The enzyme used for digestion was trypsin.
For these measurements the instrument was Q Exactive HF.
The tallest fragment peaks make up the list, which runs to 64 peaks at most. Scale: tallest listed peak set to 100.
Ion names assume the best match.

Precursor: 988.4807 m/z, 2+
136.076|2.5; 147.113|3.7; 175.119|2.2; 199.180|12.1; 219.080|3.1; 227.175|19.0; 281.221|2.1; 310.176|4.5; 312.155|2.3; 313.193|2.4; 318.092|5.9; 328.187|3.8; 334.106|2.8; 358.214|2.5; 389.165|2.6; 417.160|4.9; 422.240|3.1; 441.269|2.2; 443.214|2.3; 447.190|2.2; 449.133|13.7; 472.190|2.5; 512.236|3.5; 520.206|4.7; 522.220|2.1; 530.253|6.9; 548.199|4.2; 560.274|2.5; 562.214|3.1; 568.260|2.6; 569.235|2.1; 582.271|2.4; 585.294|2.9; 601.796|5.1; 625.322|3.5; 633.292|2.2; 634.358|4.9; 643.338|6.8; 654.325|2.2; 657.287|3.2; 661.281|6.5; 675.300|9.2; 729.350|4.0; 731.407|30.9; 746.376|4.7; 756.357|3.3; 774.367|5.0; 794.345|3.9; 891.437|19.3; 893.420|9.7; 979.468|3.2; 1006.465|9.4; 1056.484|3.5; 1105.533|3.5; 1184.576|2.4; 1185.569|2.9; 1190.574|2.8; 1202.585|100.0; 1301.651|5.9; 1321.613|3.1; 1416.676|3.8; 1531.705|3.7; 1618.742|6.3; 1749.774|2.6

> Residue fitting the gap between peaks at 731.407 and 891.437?
The spacing of 160.030 matches cysteine (C) with carbamidomethylation, whose residue mass is 160.031.

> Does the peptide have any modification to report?
Yes. The peptide carries the following: carbamidomethylation on C11.

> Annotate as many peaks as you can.
147.113 is y1 +K | 310.176 is y2 +Y | 634.358 is y5 +PQV | 731.407 is y6 +P | 891.437 is y7 +C[Carbamidomethyl] | 1006.465 is y8 +D | 1105.533 is y9 +V | 1202.585 is y10 +P | 601.796 is y10^2 | 1301.651 is y11 +V | 1416.676 is y12 +D | 1531.705 is y13 +D | 1618.742 is y14 +S | 1749.774 is y15 +M | 227.175 is b2 +LL | 358.214 is b3 +M | 560.274 is b5 +SD | 675.300 is b6 +D | 774.367 is b7 +V | 1184.576 is y10-H2O | 1185.569 is y10-NH3 | 657.287 is b6-H2O | 756.357 is b7-H2O | 199.180 is a2 | 746.376 is a7 | 979.468 is precursor-H2O^2 | 219.080 is MS internal | 312.155 is DVP internal | 318.092 is SDD internal | 334.106 is MSD internal | 417.160 is SDDV internal | 422.240 is PPQV internal | 447.190 is LMSD internal | 449.133 is MSDD internal | 569.235 is PVDC[Carbamidomethyl]P internal | 136.076 is imm(Y)

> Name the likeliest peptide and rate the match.
LLMSDDVPVDC[Carbamidomethyl]PPQVYK
How sure: near certain, 99%
Alternative assignments: none

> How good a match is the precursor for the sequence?
Error in ppm: +1.9 (calculated m/z 988.4788).

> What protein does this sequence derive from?
Neurochondrin-like protein (103316962, A0A7M7M241), residues 65 to 81.

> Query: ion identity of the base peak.
The m/z 1202.585 peak is y10, meaning the last 10 residues (PVDCPPQVYK), charge 1+.